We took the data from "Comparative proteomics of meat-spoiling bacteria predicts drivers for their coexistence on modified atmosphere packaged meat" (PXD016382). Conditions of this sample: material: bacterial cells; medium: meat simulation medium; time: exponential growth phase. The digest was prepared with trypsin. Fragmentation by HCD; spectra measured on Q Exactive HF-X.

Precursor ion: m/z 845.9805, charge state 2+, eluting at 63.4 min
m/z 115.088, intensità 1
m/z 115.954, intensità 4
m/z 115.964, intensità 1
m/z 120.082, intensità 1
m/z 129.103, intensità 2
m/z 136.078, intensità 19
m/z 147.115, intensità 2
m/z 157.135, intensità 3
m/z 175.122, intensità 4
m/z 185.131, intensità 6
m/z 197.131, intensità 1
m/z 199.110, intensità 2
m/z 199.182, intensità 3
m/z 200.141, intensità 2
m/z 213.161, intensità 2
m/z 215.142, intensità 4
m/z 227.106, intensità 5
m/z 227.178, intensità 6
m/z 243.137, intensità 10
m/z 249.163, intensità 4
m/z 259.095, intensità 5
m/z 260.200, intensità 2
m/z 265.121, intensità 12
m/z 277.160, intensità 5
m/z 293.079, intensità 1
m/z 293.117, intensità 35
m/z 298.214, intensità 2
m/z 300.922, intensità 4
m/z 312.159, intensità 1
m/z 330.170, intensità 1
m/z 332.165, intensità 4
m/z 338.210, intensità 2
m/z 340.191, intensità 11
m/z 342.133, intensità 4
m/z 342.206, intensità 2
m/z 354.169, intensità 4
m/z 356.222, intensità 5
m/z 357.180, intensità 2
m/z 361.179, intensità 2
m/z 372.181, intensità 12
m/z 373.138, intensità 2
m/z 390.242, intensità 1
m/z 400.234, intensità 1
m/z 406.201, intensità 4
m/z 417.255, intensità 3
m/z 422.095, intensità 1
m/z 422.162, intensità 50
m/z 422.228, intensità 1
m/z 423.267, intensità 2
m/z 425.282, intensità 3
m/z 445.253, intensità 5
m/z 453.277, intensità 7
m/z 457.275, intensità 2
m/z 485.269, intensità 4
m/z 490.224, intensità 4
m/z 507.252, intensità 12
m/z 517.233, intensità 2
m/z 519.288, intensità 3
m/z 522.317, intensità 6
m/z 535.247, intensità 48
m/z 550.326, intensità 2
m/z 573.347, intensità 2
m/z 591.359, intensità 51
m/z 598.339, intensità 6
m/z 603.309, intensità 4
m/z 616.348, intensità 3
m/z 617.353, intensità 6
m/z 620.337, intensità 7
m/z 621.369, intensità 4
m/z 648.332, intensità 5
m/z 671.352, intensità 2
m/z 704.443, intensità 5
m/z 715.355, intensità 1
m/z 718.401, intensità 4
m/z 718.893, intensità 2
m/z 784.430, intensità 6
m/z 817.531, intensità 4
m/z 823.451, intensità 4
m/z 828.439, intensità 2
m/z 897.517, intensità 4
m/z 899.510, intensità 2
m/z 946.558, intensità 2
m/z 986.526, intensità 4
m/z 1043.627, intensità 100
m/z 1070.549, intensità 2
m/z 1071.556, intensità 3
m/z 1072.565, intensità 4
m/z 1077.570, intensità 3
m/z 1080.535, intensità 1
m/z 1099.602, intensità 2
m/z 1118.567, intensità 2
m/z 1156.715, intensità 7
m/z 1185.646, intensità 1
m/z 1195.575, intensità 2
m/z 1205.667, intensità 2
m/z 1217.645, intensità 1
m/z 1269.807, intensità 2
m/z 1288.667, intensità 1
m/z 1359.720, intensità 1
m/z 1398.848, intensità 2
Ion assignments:
- y(1), 147.115
- y(2), 260.200
- y(3), 423.267
- y(5), 591.359
- y(6), 704.443
- y(7), 817.531
- y(9), 1043.627
- y(9)++, 522.317
- y(10), 1156.715
- y(11), 1269.807
- y(12), 1398.848
- b(2), 293.117
- b(3), 422.162
- b(4), 535.247
- b(5), 648.332
- y(1)-H2O, 129.103
- b(4)-H2O, 517.233
- a(2), 265.121
- a(4), 507.252
- a(5), 620.337
- int. PE-CO, 199.110
- int. LI-CO, 199.182
- int. EL-CO, 215.142
- int. PE, 227.106
- int. LI, 227.178
- int. EL, 243.137
- int. YL-CO, 249.163
- int. EE, 259.095
- int. YL, 277.160
- int. PAY, 332.165
- int. ELI-H2O, 338.210
- int. IPE, 340.191
- int. EEL-H2O, 354.169
- int. ELI, 356.222
- int. EEL, 372.181
- int. IPAY, 445.253
- int. ELIP, 453.277
- int. EELI, 485.269
- int. PEIIPA, 621.369
- Imm-Y, 136.078
Candidates:
* YEELIPEIIPAYLK: confident
Calculated monoisotopic mass: 1689.9229 Da | Mass error: +13.9 ppm | Bonds covered: 10 of 13 | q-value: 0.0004 | Source protein: ATP-dependent DNA helicase RecG (CKN69_10800, A0A7Z8CXD9) | Species: Carnobacterium divergens | Residues the ladder does not order: Y1-E2, P6-E7, P10-A11